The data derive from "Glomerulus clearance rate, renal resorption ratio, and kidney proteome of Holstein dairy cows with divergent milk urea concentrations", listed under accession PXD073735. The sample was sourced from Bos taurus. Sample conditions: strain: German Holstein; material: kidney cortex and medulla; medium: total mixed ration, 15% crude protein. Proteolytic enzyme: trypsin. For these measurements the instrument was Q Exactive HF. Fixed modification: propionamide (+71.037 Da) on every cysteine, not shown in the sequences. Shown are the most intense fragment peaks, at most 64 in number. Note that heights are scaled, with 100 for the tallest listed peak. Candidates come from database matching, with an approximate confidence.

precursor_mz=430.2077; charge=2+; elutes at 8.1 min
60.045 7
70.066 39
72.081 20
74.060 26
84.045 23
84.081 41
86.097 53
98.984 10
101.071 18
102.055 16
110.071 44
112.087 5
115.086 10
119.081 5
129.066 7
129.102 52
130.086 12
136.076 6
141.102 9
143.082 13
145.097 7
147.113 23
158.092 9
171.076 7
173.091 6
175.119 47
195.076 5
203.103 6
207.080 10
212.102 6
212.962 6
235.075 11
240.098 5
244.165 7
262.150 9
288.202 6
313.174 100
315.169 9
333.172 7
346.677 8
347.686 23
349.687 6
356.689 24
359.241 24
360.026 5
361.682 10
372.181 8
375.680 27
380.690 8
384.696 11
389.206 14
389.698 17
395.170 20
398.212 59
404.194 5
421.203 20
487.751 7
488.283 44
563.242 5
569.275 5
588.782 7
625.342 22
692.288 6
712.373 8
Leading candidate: M[+15.9949]SHEALR (99%)
Formula: C34H58N12O12S
Matched intensity: 51%
Cleavages seen: 6 of 6
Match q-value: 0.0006
Protein match: Carnitine O-palmitoyltransferase 1, muscle isoform (CPT1A, A0A3Q1M507)
Taxon: Bos taurus
Neutral mass: 858.401 Da
Order taken from the database: none
Identified fragments: 60.05 [immonium S] | 84.05 [immonium E-H2O] | 86.10 [immonium L/I] | 102.06 [immonium E] | 110.07 [immonium H] | 112.09 [immonium R-NH3] | 158.09 [y1-NH3] | 171.08 [b2-CH4SO] | 175.12 [y1] | 207.08 [a2] | 235.08 [b2] | 288.20 [y2] | 313.17 [y5²⁺] | 347.69 [y6-H2O²⁺] | 356.69 [y6²⁺] | 359.24 [y3] | 398.21 [p-CH4SO²⁺] | 421.20 [p-H2O²⁺] | 488.28 [y4] | 625.34 [y5] | 712.37 [y6]